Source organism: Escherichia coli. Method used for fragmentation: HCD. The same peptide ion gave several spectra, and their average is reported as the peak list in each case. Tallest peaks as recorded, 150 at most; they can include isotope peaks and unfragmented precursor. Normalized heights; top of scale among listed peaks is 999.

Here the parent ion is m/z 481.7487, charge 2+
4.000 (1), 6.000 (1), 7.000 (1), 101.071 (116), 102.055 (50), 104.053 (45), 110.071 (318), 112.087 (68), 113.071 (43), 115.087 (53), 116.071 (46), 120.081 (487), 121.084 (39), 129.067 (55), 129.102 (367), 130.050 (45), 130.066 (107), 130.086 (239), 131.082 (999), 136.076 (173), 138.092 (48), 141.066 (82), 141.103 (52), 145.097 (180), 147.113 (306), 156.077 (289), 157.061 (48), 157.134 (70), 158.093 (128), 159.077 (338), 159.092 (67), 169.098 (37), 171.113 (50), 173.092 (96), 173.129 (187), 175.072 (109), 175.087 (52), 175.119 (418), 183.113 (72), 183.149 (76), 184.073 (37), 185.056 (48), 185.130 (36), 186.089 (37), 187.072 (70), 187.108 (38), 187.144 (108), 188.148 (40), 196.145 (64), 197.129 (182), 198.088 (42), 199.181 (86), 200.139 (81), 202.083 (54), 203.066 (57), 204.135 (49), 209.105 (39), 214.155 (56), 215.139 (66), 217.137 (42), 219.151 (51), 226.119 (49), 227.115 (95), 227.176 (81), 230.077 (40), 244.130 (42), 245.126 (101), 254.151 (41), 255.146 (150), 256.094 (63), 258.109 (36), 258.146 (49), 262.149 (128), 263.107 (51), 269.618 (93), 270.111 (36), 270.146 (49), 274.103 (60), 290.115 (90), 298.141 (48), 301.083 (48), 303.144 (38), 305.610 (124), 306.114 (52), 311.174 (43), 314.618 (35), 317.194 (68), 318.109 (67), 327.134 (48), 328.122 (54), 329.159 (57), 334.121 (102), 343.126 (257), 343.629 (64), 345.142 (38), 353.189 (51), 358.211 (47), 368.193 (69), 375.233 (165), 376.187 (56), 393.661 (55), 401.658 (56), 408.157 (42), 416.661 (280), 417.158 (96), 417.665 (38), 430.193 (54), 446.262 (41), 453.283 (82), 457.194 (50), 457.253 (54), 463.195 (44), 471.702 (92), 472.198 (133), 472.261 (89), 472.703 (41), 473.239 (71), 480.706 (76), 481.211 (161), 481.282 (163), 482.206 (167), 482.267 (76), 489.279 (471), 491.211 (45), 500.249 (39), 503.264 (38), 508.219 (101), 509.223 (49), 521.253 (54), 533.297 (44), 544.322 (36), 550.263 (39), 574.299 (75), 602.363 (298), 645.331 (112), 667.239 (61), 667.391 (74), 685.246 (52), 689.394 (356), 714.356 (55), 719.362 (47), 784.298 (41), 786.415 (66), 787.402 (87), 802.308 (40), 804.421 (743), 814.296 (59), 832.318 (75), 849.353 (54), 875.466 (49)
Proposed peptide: SAN[+0.9840]SINISR
P(correct): 99%
Calculated mass: 961.4829 Da
Matched intensity: 33%
Species: Escherichia coli
Order not shown by the fragments: none
Peak annotations: {"112.087": "immonium R-NH3", "131.082": "a2+", "141.066": "b2-H2O+", "158.093": "y1-NH3+", "159.077": "b2+", "175.119": "y1+", "245.126": "y2-NH3+", "256.094": "b3-H2O+", "262.149": "y2+", "274.103": "b3+", "343.126": "b4-H2O+", "358.211": "y3-NH3+", "375.233": "y3+", "430.193": "internal-N[+0.9840]SIN", "457.194": "b5-NH3+", "473.239": "precursor-NH3++", "489.279": "y4+", "602.363": "y5+", "689.394": "y6+", "786.415": "y7-H2O+", "787.402": "y7-NH3+", "804.421": "y7+", "875.466": "y8+"}